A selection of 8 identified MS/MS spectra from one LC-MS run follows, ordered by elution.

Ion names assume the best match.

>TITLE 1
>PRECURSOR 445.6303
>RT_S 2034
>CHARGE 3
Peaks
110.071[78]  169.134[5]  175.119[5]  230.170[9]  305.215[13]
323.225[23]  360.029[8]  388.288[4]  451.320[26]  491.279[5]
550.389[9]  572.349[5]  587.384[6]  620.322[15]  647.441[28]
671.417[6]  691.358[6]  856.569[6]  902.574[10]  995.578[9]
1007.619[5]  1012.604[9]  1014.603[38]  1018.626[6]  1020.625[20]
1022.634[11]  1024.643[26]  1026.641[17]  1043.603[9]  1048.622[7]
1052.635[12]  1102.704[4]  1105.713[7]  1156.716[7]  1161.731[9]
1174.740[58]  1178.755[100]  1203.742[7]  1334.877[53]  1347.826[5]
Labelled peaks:
y1: 451.320
y3: 647.441
b3-NH3: 572.349
b4-NH3: 671.417
precursor: 1334.877
whole tag: 305.215
First choice: (+304.21)-ARGVVPK(+304.21)
Probability correct: 85%
Calculated mass: 1333.8691 Da
Precursor error: -0.0 ppm
Organism: Rattus norvegicus
Residues the ladder does not order: A1-V4, V5-P6

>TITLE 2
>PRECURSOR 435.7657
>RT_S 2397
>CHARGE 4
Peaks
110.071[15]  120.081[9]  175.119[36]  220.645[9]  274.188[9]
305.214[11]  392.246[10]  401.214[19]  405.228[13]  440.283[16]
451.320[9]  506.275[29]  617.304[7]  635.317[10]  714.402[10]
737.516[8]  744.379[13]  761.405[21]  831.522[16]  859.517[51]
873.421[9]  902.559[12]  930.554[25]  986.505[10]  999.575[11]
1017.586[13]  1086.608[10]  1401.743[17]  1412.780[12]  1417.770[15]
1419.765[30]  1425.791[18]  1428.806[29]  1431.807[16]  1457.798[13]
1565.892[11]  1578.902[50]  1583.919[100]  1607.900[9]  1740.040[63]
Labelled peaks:
y1: 175.119
y3: 401.214
y6: 761.405
b1: 737.516
y6-NH3: 744.379
y7-NH3: 873.421
y8-NH3: 986.505
precursor: 1740.040
imm. F: 120.081
whole tag: 305.214
First choice: (+304.21)-K(+304.21)LEGFRPER
Probability correct: 99%
Calculated mass: 1739.0339 Da
Precursor error: -0.1 ppm
Residues the ladder does not order: L2-E3, G4-R6, P7-E8

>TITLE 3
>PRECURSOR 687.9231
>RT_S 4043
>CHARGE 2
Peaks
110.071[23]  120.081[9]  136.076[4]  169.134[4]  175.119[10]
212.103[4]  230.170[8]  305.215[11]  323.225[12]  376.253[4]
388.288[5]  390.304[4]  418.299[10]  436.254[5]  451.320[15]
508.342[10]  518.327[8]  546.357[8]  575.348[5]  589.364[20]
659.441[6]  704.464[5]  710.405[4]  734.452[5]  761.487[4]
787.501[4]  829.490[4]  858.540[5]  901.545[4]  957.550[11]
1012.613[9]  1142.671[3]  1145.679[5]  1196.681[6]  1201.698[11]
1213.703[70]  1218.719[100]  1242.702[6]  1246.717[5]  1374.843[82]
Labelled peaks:
y1: 175.119
y7: 829.490
y8: 957.550
b1: 418.299
b2: 546.357
b3: 659.441
b4: 787.501
b5: 901.545
a1: 390.304
precursor: 1374.843
whole tag: 305.215
First choice: (+304.21)-IQIQNLSVR
Probability correct: 90%
Calculated mass: 1373.8315 Da
Precursor error: +0.1 ppm
Organism: Rattus norvegicus
Residues the ladder does not order: L6-V8

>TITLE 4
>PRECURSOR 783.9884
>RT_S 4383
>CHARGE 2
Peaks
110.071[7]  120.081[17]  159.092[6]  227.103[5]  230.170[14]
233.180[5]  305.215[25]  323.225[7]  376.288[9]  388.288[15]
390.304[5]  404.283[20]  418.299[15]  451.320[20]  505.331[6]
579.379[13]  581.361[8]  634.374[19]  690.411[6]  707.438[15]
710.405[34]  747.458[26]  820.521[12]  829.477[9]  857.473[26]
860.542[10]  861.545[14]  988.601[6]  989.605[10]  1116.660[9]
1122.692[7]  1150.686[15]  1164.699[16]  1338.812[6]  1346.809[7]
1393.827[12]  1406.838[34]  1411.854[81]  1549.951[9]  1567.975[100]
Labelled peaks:
y1: 451.320
y2: 579.379
y3: 707.438
y4: 820.521
b1: 404.283
b2: 505.331
b3: 634.374
b4: 747.458
b5: 860.542
b6: 988.601
b7: 1116.660
y3-NH3: 690.411
a1: 376.288
whole tag: 305.215
First choice: (+304.21)-VTELLQQK(+304.21)
Probability correct: 99%
Calculated mass: 1565.9638 Da
Precursor error: -1.0 ppm
Organism: Rattus norvegicus
Residues the ladder does not order: none

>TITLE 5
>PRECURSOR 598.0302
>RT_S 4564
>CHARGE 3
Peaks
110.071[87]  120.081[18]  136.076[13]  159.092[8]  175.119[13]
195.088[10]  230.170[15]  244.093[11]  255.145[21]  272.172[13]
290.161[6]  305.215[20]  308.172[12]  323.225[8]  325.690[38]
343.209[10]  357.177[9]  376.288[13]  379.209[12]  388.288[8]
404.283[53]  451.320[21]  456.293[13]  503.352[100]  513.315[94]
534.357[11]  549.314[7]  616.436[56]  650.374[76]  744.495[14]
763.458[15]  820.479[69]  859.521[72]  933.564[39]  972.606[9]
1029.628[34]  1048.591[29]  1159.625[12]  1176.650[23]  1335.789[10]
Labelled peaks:
y1: 175.119
y2: 272.172
y3: 343.209
y4: 456.293
y5: 513.315
y6: 650.374
y6++: 325.690
y7: 763.458
y8: 820.479
y9: 933.564
y10: 1048.591
y11: 1176.650
b1: 404.283
b2: 503.352
b3: 616.436
b4: 744.495
b5: 859.521
b6: 972.606
b7: 1029.628
y2-NH3: 255.145
y11-NH3: 1159.625
a1: 376.288
internal HG: 195.088
internal QD: 244.093
internal GIH: 308.172
internal IQD: 357.177
internal HGLA: 379.209
imm. H: 110.071
whole tag: 305.215
First choice: (+304.21)-VVIQDLGIHGLAPR
Probability correct: 99%
Calculated mass: 1791.0691 Da
Precursor error: -0.2 ppm
Organism: Rattus norvegicus
Residues the ladder does not order: none

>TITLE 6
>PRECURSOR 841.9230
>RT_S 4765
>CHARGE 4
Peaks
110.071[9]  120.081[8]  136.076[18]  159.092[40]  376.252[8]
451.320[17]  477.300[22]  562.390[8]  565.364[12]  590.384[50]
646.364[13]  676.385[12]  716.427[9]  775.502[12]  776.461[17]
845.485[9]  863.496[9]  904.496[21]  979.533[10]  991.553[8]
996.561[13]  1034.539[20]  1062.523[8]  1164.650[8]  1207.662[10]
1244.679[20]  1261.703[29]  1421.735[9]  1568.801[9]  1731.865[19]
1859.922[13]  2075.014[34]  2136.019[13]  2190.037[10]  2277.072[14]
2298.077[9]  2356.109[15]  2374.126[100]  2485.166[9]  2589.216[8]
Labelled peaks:
y9: 996.561
y11: 1164.650
y12: 1261.703
y13: 1421.735
y14: 1568.801
y15: 1731.865
y16: 1859.922
y18: 2075.014
y19: 2190.037
y20: 2277.072
y21: 2374.126
y23: 2589.216
b1: 376.252
b2: 477.300
b3: 590.384
b4: 776.461
b5: 863.496
b6: 991.553
b17: 2298.077
y9-NH3: 979.533
y12-NH3: 1244.679
y21-H2O: 2356.109
y22-NH3: 2485.166
b5-H2O: 845.485
a3: 562.390
imm. F: 120.081
imm. Y: 136.076
imm. W: 159.092
First choice: (+304.21)-ATLWSQPSDSQQYFC(+57.02)PPAPLSPSSRPR
Probability correct: 99%
Calculated mass: 3363.6631 Da
Precursor error: -0.1 ppm
Organism: Rattus norvegicus
Residues the ladder does not order: S10-Q11, P19-R27

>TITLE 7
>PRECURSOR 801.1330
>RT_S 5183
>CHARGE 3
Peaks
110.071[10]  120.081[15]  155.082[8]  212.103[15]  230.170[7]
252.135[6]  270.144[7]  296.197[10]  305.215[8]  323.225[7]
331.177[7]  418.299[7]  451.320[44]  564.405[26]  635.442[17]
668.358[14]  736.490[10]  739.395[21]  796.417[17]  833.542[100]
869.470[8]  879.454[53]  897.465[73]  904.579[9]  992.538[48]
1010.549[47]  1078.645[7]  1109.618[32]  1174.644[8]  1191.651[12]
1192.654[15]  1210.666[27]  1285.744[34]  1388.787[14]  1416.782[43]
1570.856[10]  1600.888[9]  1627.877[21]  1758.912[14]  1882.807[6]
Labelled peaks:
y1: 451.320
y2: 564.405
y3: 635.442
y4: 736.490
y5: 833.542
y6: 904.579
y8: 1078.645
b3: 668.358
b4: 739.395
b5: 796.417
b6: 897.465
b7: 1010.549
b8: 1109.618
b9: 1210.666
b6-H2O: 879.454
b7-H2O: 992.538
b9-H2O: 1192.654
a6: 869.470
internal APT-H2O: 252.135
internal APT: 270.144
whole tag: 305.215
First choice: (+304.21)-YEAAGTLVTLSSAPTAIK(+304.21)
Probability correct: 99%
Calculated mass: 2400.3761 Da
Precursor error: +0.4 ppm
Organism: Rattus norvegicus
Residues the ladder does not order: Y1-A3

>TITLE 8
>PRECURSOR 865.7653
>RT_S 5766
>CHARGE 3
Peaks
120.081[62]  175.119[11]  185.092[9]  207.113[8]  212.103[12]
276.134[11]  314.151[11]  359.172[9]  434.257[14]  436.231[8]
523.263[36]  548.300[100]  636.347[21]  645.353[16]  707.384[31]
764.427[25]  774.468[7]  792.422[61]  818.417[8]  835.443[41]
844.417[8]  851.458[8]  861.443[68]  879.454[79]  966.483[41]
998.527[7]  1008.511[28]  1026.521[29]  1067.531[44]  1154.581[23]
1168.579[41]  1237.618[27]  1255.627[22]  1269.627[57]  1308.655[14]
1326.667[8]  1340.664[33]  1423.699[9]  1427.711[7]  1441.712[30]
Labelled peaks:
y1: 175.119
y3: 436.231
y4: 523.263
y5: 636.347
y6: 707.384
y7: 835.443
y8: 966.483
y9: 1067.531
y10: 1168.579
y11: 1269.627
y12: 1340.664
y13: 1441.712
b1: 434.257
b2: 548.300
b3: 645.353
b4: 792.422
b5: 879.454
b6: 1026.521
b7: 1154.581
b8: 1255.627
b9: 1326.667
b10: 1427.711
y7-NH3: 818.417
y13-H2O: 1423.699
b5-H2O: 861.443
b6-H2O: 1008.511
b8-H2O: 1237.618
b9-H2O: 1308.655
a4: 764.427
a5: 851.458
a6: 998.527
internal NP: 212.103
internal FQ: 276.134
internal NPF: 359.172
imm. F: 120.081
First choice: (+304.21)-ENPFSFQTATTTMQAISNFR
Probability correct: 99%
Calculated mass: 2594.2760 Da
Precursor error: -0.7 ppm
Organism: Rattus norvegicus
Residues the ladder does not order: N18-F19

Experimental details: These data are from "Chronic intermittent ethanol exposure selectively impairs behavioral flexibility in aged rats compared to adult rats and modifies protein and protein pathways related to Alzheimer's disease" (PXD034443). Biological source: Rattus norvegicus. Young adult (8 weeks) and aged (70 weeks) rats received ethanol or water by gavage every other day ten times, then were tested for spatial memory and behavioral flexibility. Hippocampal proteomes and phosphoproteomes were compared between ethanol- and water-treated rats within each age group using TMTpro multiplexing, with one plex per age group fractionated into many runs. The digestion used trypsin. The measurements were made on Q Exactive HF.